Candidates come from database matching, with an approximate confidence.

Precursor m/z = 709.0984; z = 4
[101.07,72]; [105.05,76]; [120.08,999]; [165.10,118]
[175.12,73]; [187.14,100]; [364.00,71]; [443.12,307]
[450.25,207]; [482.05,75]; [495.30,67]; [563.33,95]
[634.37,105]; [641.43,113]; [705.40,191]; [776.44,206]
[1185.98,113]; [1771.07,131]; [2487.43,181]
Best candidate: ITINDGQTHPVDSSDMAFQAAAIGAFR, probability 60%
Precursor neutral mass: 2832.364 Da
Identified fragments:
120.08 → Imm-F
450.25 → y4
776.44 → y8
705.40 → y7
634.37 → y6
187.14 → a2
563.33 → y5
175.12 → y1
101.07 → Imm-Q

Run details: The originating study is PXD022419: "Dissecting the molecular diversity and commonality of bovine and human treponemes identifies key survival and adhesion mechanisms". Sample details: material: cell pellet. Protease: trypsin. Recorded on Q Exactive.